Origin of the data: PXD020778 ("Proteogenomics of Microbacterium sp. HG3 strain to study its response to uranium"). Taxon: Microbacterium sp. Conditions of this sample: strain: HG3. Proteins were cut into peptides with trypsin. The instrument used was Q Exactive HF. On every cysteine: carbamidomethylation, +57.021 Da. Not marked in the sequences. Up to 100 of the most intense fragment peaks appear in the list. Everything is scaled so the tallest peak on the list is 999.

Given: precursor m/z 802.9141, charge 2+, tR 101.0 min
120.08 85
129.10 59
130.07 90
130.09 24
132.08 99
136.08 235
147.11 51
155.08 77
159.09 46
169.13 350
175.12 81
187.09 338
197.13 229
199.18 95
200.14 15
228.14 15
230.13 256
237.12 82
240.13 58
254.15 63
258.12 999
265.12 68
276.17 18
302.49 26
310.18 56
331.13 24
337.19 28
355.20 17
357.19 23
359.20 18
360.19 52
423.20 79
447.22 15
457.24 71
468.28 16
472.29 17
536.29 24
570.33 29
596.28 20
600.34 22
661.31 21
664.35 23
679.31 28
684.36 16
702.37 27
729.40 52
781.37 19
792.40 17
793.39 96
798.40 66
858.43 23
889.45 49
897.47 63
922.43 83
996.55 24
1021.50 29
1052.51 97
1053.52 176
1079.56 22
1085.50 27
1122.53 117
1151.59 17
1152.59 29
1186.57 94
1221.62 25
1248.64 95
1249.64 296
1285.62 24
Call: AWVPVYSTMIFYK (99%)
Chemical formula: C80H113N15O18S | Monoisotopic mass: 1603.8109 Da | Precursor mass error: +1.7 ppm | Matched intensity: 41% | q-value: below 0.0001
Annotated peaks: 258.12 is b2; 230.13 is a2; 136.08 is Imm-Y; 1052.51 is y8; 1248.64 is y10; 120.08 is Imm-F; 457.24 is y3; 129.10 is y1-H2O; 310.18 is y2; 360.19 is int. PVY; 147.11 is y1; 889.45 is y7; 159.09 is Imm-W; 570.33 is y4; 679.31 is int. PVYSTM; 130.09 is y1-NH3; 357.19 is b3; 1151.59 is y9; 447.22 is int. PVYS
Further peaks fit a co-eluting peptide: LLPGVTLSENVVTYEEQIM[Oxidation]TR, charge 3, m/z 803.42; its peaks: 175.12 is y1; 276.17 is y2; 423.20 is y3; 536.29 is y4; 664.35 is y5; 793.39 is y6; 922.43 is y7; 1085.50 is y8